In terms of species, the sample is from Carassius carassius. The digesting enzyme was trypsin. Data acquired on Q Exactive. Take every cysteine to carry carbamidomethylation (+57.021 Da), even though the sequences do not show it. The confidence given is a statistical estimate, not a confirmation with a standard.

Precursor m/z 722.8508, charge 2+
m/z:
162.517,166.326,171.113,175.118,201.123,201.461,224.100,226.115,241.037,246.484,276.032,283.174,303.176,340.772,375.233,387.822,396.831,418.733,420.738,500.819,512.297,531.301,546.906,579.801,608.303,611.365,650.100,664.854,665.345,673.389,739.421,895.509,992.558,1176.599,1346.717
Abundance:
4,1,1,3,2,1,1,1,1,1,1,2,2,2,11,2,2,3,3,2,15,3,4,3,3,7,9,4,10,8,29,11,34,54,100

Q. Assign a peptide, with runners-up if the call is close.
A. GLDS(ph)PGVQVHSLR
Match confidence: 99%

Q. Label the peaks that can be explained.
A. 171.113: b2, 175.118: y1, 201.123: internal SL, 375.233: y3, 512.297: y4, 531.301: y10-98^2+, 608.303: b7-98, 611.365: y5, 739.421: y6, 895.509: y8, 992.558: y9, 1176.599: y11-98

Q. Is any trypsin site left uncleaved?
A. No missed cleavages.

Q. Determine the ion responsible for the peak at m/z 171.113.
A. The signal at m/z 171.113 corresponds to b2, namely the first 2 residues (GL), charge 1+.